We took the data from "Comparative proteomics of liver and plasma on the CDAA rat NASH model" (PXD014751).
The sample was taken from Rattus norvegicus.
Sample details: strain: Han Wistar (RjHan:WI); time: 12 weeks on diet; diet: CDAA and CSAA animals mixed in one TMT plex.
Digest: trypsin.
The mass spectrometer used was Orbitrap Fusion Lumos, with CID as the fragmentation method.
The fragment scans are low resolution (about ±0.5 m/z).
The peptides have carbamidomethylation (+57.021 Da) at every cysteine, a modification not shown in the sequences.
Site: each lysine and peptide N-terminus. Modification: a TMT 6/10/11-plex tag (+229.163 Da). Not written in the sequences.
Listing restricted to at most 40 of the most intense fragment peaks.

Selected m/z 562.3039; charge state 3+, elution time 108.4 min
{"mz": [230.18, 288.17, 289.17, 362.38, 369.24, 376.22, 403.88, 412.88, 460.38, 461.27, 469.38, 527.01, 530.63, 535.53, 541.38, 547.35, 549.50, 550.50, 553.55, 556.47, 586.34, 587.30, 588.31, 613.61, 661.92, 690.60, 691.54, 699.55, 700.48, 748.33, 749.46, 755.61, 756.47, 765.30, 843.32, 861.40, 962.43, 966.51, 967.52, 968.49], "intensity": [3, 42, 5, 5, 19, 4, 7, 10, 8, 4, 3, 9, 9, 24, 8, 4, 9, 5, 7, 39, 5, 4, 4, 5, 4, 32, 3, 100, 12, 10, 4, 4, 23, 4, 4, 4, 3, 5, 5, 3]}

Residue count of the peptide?
14 residues long.

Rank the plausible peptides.
1. VSGLHTLCGAGDIR | 99%

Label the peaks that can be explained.
288.17 -> y2 | 588.31 -> y6 | 748.33 -> y7 | 861.40 -> y8 | 962.43 -> y9 | 586.34 -> b4 | 362.38 -> b5²⁺ | 412.88 -> b6²⁺ | 469.38 -> b7²⁺ | 549.50 -> b8²⁺ | 613.61 -> b10²⁺ | 699.55 -> b12²⁺ | 541.38 -> y10-H2O²⁺ | 690.60 -> b12-H2O²⁺ | 556.47 -> precursor-H2O³⁺ | 749.46 -> y7+i

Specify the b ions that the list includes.
b4, b5, b6, b7, b8, b10 and b12.

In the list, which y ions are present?
y2, y6, y7, y8 and y9.

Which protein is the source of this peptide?
Homogentisate 1,2-dioxygenase (Hgd, A6IR88), residues 113 to 126; it is shared, with other genes numbering 1.